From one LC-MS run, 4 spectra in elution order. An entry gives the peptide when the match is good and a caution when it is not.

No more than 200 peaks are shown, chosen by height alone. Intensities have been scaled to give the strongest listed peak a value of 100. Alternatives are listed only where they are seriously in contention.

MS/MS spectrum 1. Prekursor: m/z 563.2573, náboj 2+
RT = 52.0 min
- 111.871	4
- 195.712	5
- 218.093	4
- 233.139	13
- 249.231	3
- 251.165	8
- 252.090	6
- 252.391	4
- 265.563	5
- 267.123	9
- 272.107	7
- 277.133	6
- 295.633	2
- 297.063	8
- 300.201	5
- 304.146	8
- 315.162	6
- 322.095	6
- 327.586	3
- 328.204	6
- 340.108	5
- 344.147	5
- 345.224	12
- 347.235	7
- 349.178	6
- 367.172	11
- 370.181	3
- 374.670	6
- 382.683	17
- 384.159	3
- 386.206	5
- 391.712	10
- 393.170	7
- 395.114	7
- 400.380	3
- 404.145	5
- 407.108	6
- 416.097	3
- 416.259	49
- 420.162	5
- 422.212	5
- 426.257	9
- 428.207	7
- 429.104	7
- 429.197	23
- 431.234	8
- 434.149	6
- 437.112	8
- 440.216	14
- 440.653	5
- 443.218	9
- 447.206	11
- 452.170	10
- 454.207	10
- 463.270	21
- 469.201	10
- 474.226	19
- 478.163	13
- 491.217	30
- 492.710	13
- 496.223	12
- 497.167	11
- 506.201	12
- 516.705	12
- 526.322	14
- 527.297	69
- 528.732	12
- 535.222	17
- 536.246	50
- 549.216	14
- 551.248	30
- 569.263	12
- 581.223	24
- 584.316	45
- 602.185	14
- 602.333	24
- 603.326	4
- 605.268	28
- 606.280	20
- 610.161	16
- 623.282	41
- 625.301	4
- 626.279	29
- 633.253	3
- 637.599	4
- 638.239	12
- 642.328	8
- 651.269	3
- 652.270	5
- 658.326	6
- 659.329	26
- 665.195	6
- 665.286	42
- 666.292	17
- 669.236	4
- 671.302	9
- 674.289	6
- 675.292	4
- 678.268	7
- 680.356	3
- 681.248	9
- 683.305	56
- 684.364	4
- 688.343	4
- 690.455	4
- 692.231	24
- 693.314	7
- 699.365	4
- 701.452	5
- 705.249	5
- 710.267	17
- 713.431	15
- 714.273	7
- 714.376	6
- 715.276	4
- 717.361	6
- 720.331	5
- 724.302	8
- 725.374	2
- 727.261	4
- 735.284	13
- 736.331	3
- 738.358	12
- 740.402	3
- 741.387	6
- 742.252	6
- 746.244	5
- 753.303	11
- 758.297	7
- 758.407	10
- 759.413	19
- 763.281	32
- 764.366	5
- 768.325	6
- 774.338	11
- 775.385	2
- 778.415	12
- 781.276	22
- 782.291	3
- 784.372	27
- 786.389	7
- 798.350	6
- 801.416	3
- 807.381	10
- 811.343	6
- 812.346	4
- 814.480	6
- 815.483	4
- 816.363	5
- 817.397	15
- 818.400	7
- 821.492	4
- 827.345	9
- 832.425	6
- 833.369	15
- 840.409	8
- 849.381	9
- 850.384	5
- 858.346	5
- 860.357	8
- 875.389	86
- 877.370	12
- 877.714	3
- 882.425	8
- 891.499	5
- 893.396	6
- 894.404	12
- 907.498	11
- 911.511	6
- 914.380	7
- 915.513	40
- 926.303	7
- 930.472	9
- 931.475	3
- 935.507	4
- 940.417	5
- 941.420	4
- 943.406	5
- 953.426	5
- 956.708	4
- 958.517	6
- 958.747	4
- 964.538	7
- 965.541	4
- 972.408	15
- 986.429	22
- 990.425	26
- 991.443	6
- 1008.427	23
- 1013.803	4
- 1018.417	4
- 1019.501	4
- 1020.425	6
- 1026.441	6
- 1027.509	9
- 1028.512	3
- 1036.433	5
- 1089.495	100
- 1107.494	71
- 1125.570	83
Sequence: VDEVGGEALGR with an aluminium ion in place of three protons (+23.958 Da) (unlocalised)
Match probability: 0.90
Other contenders: none found
Matched peaks:
* 328.204 = y3-NH3
* 344.147 = b3
* 345.224 = y3
* 382.683 = y8-H2O++
* 416.259 = y4
* 443.218 = b4
* 447.206 = y9-H2O++
* 551.248 = y5-H2O
* 569.263 = y5
* 626.279 = y6
* 665.286 = y7-H2O
* 666.292 = y7-H2O M+1
* 683.305 = y7
* 710.267 = b7
* 763.281 = b8-H2O
* 764.366 = y8-H2O
* 893.396 = y9-H2O
* 894.404 = y9-NH3
* 1008.427 = y10-H2O
* 1026.441 = y10

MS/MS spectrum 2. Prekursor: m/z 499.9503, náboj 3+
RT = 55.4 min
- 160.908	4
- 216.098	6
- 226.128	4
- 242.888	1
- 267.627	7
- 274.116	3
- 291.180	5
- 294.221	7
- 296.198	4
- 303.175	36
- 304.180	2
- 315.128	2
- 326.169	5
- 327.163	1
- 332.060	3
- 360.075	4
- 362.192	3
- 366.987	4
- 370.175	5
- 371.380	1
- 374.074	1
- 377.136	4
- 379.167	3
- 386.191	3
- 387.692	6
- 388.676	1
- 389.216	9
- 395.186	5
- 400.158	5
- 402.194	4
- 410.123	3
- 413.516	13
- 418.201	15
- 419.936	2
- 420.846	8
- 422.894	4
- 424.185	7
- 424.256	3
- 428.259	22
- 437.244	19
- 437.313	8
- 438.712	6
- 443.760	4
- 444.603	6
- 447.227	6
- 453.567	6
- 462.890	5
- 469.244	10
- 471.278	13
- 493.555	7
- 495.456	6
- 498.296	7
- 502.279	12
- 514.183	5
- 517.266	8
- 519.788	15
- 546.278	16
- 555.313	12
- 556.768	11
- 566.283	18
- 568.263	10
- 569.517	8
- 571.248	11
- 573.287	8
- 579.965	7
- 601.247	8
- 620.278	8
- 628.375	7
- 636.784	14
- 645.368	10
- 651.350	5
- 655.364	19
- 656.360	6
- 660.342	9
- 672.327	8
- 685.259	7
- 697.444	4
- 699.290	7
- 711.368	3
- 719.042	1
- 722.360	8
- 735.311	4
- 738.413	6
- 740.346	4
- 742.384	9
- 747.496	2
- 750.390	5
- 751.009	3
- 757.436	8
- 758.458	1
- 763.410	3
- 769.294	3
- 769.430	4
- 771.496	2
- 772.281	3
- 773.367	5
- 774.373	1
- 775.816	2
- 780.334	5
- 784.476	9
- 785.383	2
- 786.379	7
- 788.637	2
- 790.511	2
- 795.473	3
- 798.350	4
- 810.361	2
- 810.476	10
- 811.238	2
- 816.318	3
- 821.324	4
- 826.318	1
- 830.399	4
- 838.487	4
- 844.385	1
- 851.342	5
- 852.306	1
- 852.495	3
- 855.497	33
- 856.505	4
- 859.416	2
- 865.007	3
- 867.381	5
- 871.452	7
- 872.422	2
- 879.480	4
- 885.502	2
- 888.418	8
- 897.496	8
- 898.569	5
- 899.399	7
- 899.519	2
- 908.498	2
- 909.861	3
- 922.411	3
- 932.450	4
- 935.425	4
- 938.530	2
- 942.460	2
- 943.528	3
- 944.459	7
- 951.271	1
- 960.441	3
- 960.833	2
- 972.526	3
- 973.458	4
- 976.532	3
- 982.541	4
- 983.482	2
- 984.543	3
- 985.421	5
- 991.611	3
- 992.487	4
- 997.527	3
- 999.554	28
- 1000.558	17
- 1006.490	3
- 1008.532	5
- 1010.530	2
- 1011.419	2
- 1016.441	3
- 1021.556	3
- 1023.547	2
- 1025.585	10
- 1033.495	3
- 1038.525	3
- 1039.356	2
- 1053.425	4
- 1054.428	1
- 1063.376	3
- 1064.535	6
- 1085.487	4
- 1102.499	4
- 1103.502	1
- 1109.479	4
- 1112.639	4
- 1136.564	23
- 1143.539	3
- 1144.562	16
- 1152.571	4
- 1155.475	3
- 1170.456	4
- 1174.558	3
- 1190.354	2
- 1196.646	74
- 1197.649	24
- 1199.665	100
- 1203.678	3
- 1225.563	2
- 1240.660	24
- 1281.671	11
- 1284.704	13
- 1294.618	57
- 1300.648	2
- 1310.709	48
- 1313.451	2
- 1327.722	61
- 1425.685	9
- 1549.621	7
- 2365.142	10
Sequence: GIQSLGSPIKVN(deam)QR
Match probability: 0.98
Other contenders: none found
Matched peaks:
* 303.175 = y2
* 304.180 = y2 M+1
* 418.201 = y3
* 517.266 = y4
* 645.368 = y5
* 655.364 = y12-H2O++
* 855.497 = y7
* 856.505 = y7 M+1
* 999.554 = y9
* 1000.558 = y9 M+1
* 1112.639 = y10
* 1199.665 = y11
* 1327.722 = y12

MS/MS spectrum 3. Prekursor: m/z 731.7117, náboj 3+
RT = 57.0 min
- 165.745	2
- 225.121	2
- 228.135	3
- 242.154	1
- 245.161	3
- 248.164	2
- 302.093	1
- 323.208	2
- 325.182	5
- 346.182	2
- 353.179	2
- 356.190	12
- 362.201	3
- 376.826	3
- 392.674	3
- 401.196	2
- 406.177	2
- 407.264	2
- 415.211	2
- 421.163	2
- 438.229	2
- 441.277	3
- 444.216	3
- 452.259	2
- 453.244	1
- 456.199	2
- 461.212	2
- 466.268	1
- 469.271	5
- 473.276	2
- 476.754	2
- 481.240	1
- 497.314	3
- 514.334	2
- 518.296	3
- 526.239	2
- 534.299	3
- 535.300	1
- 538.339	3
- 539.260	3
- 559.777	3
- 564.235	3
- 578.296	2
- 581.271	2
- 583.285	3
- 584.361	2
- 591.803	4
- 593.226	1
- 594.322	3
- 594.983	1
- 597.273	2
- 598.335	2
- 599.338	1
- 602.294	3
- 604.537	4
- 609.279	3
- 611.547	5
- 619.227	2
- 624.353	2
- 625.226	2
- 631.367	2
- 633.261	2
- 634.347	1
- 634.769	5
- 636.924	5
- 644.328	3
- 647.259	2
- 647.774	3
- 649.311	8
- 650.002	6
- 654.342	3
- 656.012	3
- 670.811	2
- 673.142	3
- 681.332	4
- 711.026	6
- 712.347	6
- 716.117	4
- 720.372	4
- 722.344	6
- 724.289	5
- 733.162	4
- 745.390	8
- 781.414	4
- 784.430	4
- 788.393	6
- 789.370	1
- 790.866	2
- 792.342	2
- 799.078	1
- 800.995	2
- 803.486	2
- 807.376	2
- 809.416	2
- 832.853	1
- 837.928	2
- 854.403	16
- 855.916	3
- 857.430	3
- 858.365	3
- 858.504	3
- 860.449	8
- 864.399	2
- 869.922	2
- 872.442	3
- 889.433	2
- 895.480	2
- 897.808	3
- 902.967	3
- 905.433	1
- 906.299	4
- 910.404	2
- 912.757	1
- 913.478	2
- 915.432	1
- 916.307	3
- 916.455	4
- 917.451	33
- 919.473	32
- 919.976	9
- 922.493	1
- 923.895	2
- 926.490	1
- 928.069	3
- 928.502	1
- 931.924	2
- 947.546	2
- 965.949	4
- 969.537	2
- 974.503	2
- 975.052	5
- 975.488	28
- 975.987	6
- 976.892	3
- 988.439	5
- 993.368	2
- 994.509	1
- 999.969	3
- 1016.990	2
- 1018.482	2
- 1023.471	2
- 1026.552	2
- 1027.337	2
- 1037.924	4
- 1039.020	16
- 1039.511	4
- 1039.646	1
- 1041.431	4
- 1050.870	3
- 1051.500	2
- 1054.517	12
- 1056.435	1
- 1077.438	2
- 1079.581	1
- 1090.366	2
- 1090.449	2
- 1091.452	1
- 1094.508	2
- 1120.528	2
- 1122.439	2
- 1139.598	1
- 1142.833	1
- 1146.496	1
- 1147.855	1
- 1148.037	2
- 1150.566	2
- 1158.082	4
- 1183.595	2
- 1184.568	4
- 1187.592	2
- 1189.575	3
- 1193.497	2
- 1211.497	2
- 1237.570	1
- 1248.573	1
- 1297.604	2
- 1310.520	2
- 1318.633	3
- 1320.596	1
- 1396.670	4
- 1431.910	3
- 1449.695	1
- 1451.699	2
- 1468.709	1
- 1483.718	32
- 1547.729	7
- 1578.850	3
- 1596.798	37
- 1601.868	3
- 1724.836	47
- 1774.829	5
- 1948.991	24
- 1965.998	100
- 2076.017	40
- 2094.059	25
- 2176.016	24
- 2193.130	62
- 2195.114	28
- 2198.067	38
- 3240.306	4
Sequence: VQQLQISVDQHGDNLK(fo)NTK
Match probability: 0.85
Other contenders: none found
Matched peaks:
* 228.135 = b2
* 248.164 = y2
* 356.190 = b3
* 362.201 = y3
* 452.259 = b4-NH3
* 469.271 = b4
* 518.296 = y4
* 583.285 = y10-NH3++
* 591.803 = y10++
* 631.367 = y5
* 649.311 = y11++
* 854.403 = y15-NH3++
* 860.449 = y7
* 916.455 = b16++
* 917.451 = y8
* 919.473 = y16++
* 919.976 = y16++ M+1
* 974.503 = y17-H2O++
* 994.509 = b9-NH3
* 1039.020 = y18-NH3++
* 1054.517 = y9
* 1139.598 = b10
* 1297.604 = y11
* 1396.670 = y12
* 1483.718 = y13
* 1596.798 = y14
* 1724.836 = y15
* 1948.991 = y17-NH3
* 1965.998 = y17
* 2076.017 = y18-H2O
* 2094.059 = y18
* 2193.130 = prec

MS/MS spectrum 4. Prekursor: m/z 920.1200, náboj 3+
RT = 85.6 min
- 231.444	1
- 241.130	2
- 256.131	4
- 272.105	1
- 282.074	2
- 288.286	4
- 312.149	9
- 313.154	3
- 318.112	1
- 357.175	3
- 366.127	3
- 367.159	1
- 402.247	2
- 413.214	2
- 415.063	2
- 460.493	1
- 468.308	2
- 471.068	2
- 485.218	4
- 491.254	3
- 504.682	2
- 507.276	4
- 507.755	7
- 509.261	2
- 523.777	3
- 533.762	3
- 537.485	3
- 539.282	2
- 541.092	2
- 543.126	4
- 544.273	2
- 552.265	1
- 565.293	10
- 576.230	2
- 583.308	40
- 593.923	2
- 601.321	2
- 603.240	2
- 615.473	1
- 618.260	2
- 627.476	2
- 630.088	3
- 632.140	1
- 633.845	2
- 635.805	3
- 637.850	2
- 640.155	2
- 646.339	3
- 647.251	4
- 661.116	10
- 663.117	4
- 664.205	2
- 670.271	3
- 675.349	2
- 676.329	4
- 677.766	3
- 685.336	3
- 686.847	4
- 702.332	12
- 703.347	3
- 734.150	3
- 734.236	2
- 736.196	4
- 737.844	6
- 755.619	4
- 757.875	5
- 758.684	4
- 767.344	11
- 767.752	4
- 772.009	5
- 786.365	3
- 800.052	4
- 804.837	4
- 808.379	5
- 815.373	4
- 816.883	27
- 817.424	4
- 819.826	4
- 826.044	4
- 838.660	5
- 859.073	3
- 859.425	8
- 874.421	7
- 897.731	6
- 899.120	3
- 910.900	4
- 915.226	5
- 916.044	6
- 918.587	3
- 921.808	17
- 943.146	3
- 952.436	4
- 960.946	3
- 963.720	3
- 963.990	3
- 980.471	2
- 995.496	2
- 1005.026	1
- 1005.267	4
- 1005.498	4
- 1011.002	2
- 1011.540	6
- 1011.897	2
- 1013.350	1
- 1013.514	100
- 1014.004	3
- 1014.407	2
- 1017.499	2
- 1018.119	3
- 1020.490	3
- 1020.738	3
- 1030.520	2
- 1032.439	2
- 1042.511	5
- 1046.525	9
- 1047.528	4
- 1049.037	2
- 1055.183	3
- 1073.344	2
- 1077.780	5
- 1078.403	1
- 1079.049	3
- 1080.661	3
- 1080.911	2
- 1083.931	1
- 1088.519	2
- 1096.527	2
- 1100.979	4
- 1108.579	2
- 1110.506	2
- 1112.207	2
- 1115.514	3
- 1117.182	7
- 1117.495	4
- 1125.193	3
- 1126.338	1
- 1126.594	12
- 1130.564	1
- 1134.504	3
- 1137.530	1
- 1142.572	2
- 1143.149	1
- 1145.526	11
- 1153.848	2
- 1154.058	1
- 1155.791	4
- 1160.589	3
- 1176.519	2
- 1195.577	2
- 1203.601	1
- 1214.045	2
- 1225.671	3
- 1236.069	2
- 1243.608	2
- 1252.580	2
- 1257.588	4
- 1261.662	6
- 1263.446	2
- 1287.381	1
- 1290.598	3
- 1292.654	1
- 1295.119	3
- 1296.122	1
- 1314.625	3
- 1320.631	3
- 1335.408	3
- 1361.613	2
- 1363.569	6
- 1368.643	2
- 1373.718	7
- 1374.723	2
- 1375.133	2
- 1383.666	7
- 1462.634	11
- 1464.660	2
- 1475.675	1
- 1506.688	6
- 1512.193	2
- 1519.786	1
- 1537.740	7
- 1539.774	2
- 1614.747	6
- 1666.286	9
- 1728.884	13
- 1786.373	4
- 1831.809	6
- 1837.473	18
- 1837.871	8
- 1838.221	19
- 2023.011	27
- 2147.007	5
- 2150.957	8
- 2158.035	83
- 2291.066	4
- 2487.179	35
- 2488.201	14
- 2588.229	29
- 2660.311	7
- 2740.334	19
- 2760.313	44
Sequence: VATPVDW(ox)KDGDSVM(ox)VLPTIPEEEAK
Match probability: 0.30
Other contenders: none found
Matched peaks:
* 565.293 = b6-H2O
* 583.308 = b6
* 686.847 = y12++
* 702.332 = y6
* 767.344 = b14++
* 808.379 = b15-NH3++
* 816.883 = b15++
* 995.496 = y9-H2O
* 1013.514 = y9
* 1020.490 = b19-NH3++
* 1088.519 = y19++
* 1108.579 = y10-H2O
* 1126.594 = y10
* 1137.530 = y20-NH3++
* 1195.577 = y21++
* 1225.671 = y11
* 1368.643 = b13-H2O
* 1614.747 = b15-H2O
* 2158.035 = y19-H2O
* 2291.066 = y20
* 2487.179 = y22
* 2488.201 = y22 M+1
* 2588.229 = y23

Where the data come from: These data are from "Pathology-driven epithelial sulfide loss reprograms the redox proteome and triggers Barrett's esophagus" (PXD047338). The sample analysed here came from Homo sapiens. Conditions of this sample: material: esophageal biopsy. Protein cleavage by trypsin. Instrument = timsTOF Pro 2.